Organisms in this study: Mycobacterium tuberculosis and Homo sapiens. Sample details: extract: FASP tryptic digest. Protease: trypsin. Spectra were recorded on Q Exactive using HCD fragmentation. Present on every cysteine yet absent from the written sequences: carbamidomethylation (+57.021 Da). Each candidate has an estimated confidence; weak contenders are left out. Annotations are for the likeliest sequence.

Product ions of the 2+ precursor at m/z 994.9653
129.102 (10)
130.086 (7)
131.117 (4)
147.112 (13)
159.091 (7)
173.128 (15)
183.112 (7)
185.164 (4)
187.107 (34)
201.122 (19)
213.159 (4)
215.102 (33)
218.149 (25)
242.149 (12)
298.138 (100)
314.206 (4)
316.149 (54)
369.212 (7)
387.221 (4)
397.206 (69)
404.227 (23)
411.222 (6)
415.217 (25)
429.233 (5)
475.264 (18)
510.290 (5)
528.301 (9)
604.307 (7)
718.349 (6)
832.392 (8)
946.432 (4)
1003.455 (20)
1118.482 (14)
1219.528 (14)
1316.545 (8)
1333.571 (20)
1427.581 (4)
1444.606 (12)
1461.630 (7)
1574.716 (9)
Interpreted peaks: y1+ +K = 147.112, y2+ +A = 218.149, y3+ +W = 404.227, y4+ +A = 475.264, y5+ +E = 604.307, y6+ +N = 718.349, y7+ +N = 832.392, y8+ +N = 946.432, y9+ +G = 1003.455, y10+ +D = 1118.482, y11+ +T = 1219.528, y12+ +N = 1333.571, y13+ +Q = 1461.630, y14+ +L = 1574.716, b2+ +DV = 215.102, b3+ +T = 316.149, b4+ +V = 415.217, b5+ +L = 528.301, y1-H2O+ = 129.102, y1-NH3+ = 130.086, y2-NH3+ = 201.122, y12-NH3+ = 1316.545, y13-NH3+ = 1444.606, b3-H2O+ = 298.138, b4-H2O+ = 397.206, b5-H2O+ = 510.290, a2+ = 187.107, a4+ = 387.221, int(VL-CO) = 185.164, int(VL) = 213.159, int(LQ) = 242.149, int(TVL) = 314.206, Imm-W = 159.091
Proposed peptide: DVTVLQNTDGNNNEAWAK
Reliability: firm, 99%
Bonds covered: 16 of 17; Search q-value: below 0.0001; Observed mass: 1987.916 Da; Order not fixed by the main ion series: D1-V2